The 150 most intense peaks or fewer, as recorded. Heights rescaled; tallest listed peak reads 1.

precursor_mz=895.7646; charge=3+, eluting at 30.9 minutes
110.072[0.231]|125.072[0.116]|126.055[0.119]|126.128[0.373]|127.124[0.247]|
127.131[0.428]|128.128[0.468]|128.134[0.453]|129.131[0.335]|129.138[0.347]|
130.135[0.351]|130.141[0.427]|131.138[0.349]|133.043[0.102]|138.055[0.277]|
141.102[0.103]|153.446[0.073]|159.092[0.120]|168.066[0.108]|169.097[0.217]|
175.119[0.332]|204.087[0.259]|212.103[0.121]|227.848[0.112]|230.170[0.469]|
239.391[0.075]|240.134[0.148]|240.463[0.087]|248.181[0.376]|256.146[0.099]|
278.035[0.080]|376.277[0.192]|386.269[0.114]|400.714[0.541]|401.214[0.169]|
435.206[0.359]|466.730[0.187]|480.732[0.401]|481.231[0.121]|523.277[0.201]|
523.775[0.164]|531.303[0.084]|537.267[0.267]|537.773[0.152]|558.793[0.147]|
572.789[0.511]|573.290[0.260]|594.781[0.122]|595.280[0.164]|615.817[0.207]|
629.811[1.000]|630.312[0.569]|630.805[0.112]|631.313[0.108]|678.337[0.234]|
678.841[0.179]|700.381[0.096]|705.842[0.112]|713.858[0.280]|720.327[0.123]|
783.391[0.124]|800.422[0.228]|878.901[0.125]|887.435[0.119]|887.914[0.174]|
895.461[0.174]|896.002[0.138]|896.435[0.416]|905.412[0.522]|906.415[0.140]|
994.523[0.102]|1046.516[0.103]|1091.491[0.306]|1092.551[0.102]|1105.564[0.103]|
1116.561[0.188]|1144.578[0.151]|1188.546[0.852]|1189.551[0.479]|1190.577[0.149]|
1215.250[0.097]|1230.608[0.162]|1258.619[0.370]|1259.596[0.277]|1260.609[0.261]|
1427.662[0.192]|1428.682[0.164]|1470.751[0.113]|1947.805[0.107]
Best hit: (tmt)-RGNAGDC(cam)LANPAAPWGQGIDMER (99%)
Formula: C109[13C]4H178N35[15N]O36S2
Monoisotopic mass: 2684.2750 Da
Mass error: -1.1 ppm
Bonds covered: 14 of 22
Protein: Glutamate receptor 4 (GRIA4, P48058)
Location: 325-347
Protein's organism: Homo sapiens
Residues the ladder does not order: G2-D6, G16-Q17, G18-D20, M21-E22
Ion assignments: 629.811: b10++; 1188.546: y10+; 630.312: b10++ isotope; 400.714: b6++; 905.412: y8+; 572.789: b9++; 1189.551: y10+ isotope; 230.170: intact tag; 128.128: reporter ion; 128.134: reporter ion; 127.131: reporter ion; 130.141: reporter ion; 480.732: b7++; 126.128: reporter ion; 1258.619: b10+; 435.206: y3+; 130.135: reporter ion; 131.138: reporter ion; 129.138: reporter ion; 129.131: reporter ion; 175.119: y1+; 1091.491: y9+; 713.858: b12++; 1259.596: y11+; 537.267: b8++; 1260.609: y11+ isotope; 573.290: b9++ isotope; 127.124: reporter ion; 678.337: b11++; 800.422: b6+; 169.097: internal-PA; 1427.662: y13+; 678.841: b11++ isotope; 401.214: b6++ isotope; 595.280: y10++ isotope; 537.773: b8++ isotope; 1144.578: b9+; 240.134: internal-PAA; 906.415: y8+ isotope; 783.391: b6-NH3+; 720.327: y6+; 594.781: y10++; 212.103: internal-NP; 481.231: b7++ isotope; 159.092: immonium W; 386.269: b1+; 141.102: internal-PA-CO; 133.043: immonium C(cam)

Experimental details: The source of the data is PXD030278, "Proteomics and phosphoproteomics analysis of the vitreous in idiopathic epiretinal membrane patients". The sample originates from Homo sapiens. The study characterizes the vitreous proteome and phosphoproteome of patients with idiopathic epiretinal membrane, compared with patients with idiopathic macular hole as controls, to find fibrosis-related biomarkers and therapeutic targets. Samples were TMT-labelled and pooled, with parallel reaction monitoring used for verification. Digestion: trypsin. Which instrument and fragmentation? Orbitrap Exploris 480 and HCD.